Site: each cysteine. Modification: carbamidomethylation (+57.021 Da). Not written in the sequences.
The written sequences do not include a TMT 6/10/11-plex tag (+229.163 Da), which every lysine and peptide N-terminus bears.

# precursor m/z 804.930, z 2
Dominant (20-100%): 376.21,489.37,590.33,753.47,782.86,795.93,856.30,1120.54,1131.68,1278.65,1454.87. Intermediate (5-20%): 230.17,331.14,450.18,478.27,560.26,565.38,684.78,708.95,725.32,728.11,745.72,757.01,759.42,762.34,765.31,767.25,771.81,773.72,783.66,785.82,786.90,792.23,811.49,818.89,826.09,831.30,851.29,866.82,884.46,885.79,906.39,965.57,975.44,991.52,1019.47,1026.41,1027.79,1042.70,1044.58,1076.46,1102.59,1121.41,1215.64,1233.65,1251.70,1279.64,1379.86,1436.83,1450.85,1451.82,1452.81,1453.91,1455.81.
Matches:
  TFSCMYTLK	high, 99%
Mods: only the fixed ones
Chemical formula: C67[13C]8H119N13[15N]2O19S2
Matched intensity: 50%
Bonds covered: 8 of 8
Protein: Zinc finger and BTB domain-containing protein 18 (ZBTB18, Q99592)
Location: 418-426
Neutral mass: 1607.845 Da
Ion assignments: 376.21: y1+, 489.37: y2+, 590.33: y3+, 753.47: y4+, 884.46: y5+, 1044.58: y6+, 1131.68: y7+, 1278.65: y8+, 331.14: b1+, 478.27: b2+, 565.38: b3+, 725.32: b4+, 856.30: b5+, 1019.47: b6+, 1120.54: b7+, 1233.65: b8+, 1102.59: b7-H2O+, 1215.64: b8-H2O+, 450.18: a2+, 991.52: a6+, 795.93: precursor-H2O++, 1121.41: b7+ 13C, 1279.64: y8+ 13C

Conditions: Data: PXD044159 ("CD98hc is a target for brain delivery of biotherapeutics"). Species sampled: Homo sapiens. The proteins were cleaved with trypsin. Peptides were fragmented with CID and the spectra were recorded on Orbitrap Fusion. Fragments were measured at unit resolution, so match them within 0.5 m/z.